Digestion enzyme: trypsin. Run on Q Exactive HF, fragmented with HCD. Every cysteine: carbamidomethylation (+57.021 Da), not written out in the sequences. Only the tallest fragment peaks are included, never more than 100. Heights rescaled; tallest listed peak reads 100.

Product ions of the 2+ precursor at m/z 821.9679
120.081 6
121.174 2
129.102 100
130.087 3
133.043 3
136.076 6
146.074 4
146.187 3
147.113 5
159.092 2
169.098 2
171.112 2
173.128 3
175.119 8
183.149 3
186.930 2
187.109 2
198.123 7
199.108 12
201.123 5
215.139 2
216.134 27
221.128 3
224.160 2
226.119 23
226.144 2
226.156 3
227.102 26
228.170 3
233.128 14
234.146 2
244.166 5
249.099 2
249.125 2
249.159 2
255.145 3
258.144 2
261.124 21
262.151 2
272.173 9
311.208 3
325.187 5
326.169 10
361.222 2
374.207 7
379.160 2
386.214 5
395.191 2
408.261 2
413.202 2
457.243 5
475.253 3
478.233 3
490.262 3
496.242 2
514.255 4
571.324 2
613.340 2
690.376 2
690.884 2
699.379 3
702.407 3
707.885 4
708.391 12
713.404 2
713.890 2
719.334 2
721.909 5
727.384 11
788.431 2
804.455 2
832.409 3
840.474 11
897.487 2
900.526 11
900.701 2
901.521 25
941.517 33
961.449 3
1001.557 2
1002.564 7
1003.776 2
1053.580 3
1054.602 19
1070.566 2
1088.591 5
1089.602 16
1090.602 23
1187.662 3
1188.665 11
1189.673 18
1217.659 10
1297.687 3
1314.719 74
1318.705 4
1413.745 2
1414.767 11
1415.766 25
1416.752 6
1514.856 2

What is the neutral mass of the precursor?
In daltons, 1641.921, from (m/z − 1.00728) × 2.

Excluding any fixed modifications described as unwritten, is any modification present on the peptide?
No reportable modification.

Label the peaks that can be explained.
y1 +R = 175.119 | y2 +P = 272.173 | y3 +N = 386.214 | y5 +NL = 613.340 | y6 +N = 727.384 | y7 +I = 840.474 | y8 +T = 941.517 | y9 +I = 1054.602 | y10 +Y = 1217.659 | y11 +P = 1314.719 | y12^2 +K = 721.909 | b2 +LS = 201.123 | y2-NH3 = 255.145 | y11-NH3 = 1297.687 | y12-NH3^2 = 713.404 | b3-H2O = 311.208 | b4-H2O = 408.261 | b5-H2O = 571.324 | a2 = 173.128 | internal-LNP = 325.187 | internal-PYI = 374.207 | internal-PYIT = 475.253 | immonium Y = 136.076

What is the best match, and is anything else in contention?
LSKPYITINNLNPR
Confidence: 99%
Probably co-isolated: KVPQVSTPTLVEVSR (2+, m/z 820.47): b2 = 228.170 | y2 = 262.151 | y3 = 361.222 | y4 = 490.262 | y9 = 1001.557 | y10 = 1088.591 | y11 = 1187.662